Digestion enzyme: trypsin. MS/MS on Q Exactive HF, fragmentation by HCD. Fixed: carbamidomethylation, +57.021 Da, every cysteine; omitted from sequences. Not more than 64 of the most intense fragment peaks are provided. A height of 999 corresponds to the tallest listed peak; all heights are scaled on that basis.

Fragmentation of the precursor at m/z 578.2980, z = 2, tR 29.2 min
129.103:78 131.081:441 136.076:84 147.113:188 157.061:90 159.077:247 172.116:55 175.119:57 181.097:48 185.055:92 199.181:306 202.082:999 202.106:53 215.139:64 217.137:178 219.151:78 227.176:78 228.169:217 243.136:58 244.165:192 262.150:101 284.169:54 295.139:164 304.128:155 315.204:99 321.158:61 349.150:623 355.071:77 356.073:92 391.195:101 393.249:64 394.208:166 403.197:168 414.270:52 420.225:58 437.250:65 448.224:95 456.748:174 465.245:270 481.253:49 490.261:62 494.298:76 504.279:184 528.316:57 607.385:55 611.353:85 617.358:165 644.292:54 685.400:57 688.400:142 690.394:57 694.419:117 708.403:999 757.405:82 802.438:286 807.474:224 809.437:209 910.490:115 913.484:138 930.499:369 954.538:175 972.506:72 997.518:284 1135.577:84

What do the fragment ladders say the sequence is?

Given a precursor m/z of 578.2980 and a charge of 2+, the neutral mass equals 1154.581 Da.

y ions in order from the C-terminus, measured from water plus a proton (19.018):
y1 147.113: +128.095 = K
y3 393.249: +246.136 = a gap, perhaps F + V
y4 494.298: +101.049 = T
y5 607.385: +113.087 = L/I
y6 694.419: +87.034 = S
y7 809.437: +115.018 = D
y8 910.490: +101.053 = T
y9 997.518: +87.028 = S
Whole peptide (MH+) minus the last y ion: 158.07 = a gap, perhaps A + S, or G + T

What the steps support is <gap 158.07>STDSLT<gap 246.136>K; they leave the rest open. Read L as L or I.

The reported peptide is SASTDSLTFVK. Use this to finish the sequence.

SA weighs 158.069, for the gap of 158.07.
FV weighs 246.137, for the gap of 246.136.
Calculated mass 1154.582 Da; observed 1154.581 Da.

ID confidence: near certain, 99%
Peak identities:
129.103,y1-H2O+
131.081,a2+
147.113,y1+
159.077,b2+
393.249,y3+
490.261,y9-H2O++
494.298,y4+
607.385,y5+
644.292,b7-H2O+
694.419,y6+
809.437,y7+
910.490,y8+
997.518,y9+
Further peaks fit a co-eluting peptide: LIQNAIIESR (2+), giving y1+ 175.119, b2+ 227.176, y2+ 262.150, y3+ 391.195, y4+ 504.279, y5+ 617.358, y6+ 688.400, y7+ 802.438, y8+ 930.499